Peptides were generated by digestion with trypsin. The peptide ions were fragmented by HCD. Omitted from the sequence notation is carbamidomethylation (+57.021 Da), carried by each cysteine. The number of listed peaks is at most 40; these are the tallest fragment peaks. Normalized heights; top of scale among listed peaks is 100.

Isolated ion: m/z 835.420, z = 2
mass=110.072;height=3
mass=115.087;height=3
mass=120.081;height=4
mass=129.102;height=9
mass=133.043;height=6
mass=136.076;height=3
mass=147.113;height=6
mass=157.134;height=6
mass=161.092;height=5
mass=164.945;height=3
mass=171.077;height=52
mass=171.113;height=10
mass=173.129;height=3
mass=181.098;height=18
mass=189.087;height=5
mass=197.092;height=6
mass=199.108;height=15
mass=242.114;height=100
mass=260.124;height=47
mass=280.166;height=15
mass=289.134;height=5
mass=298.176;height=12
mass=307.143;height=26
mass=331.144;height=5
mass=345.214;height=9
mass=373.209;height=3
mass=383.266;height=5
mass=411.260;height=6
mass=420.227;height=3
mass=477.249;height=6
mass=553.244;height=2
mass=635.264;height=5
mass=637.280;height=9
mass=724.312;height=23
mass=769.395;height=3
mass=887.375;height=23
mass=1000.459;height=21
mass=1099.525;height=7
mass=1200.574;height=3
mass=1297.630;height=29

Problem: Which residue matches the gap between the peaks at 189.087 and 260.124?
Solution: gap=71.037; residue=alanine (A); residue mass=71.037

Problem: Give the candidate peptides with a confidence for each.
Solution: TSALPTVLYSCGICK
Match confidence: firm

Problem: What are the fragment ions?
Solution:
y1-18: 129.102
imm C(cam): 133.043
imm Y: 136.076
y1: 147.113
a2: 161.092
b2-18: 171.077
GI internal: 171.113
PT-18 internal: 181.098
b2: 189.087
PT internal: 199.108
b3-18: 242.114
b3: 260.124
PTV-18 internal: 280.166
y2-18: 289.134
PTV internal: 298.176
y2: 307.143
CGI internal: 331.144
a4: 345.214
b4: 373.209
LPTV internal: 411.260
y3: 420.227
y4: 477.249
y5: 637.280
y6: 724.312
y7: 887.375
y8: 1000.459
y9: 1099.525
y10: 1200.574
y11: 1297.630

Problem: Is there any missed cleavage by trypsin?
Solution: The peptide contains none.

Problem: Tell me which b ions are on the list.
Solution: b2, b3 and b4.